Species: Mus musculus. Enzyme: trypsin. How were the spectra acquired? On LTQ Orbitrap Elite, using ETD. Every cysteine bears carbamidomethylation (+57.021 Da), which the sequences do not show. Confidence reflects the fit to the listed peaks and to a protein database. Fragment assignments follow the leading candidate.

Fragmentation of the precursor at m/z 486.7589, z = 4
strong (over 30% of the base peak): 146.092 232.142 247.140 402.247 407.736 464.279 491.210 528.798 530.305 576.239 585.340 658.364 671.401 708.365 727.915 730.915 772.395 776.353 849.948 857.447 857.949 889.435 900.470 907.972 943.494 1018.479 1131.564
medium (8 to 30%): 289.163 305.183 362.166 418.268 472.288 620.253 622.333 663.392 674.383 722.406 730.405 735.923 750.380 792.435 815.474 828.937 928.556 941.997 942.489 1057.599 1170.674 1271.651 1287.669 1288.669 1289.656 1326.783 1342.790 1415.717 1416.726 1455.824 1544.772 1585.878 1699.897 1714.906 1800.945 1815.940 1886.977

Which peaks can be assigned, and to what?
| m/z | ion |
|---|---|
| 305.183 | y(3) |
| 418.268 | y(4) |
| 674.383 | y(6) |
| 1714.906 | y(14) |
| 232.142 | z(2) |
| 289.163 | z(3) |
| 402.247 | z(4) |
| 530.305 | z(5) |
| 658.364 | z(6) |
| 407.736 | z(7)++ |
| 464.279 | z(8)++ |
| 528.798 | z(9)++ |
| 585.340 | z(10)++ |
| 663.392 | z(11)++ |
| 727.915 | z(12)++ |
| 792.435 | z(13)++ |
| 849.948 | z(14)++ |
| 900.470 | z(15)++ |
| 146.092 | c(1) |
| 247.140 | c(2) |
| 362.166 | c(3) |
| 491.210 | c(4) |
| 620.253 | c(5) |
| 776.353 | c(6) |
| 889.435 | c(7) |
| 1018.479 | c(8) |
| 1131.564 | c(9) |
| 1287.669 | c(10) |
| 1415.717 | c(11) |
| 708.365 | c(11)++ |
| 772.395 | c(12)++ |
| 828.937 | c(13)++ |
| 857.447 | c(14)++ |
| 907.972 | c(15)++ |
| 815.474 | z(7)+H |
| 928.556 | z(8)+H |
| 1057.599 | z(9)+H |
| 1326.783 | z(11)+H |
| 1455.824 | z(12)+H |
| 1699.897 | z(14)+H |
| 1800.945 | z(15)+H |
| 857.949 | c(14)++ iso1 |

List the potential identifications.
QTDEERLELRQQIGTK
Reliability: 99%

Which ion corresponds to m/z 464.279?
Assignment for m/z 464.279: z(8)++, i.e. the last 8 residues (LRQQIGTK), charge 2+.

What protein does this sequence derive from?
Phosphatase and actin regulator 1 (Phactr1, Q2M3X8), residues 446 to 461.

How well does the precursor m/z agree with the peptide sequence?
The computed m/z is 486.7591; the error is therefore -0.4 ppm.

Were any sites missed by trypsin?
2: after R6 and R10.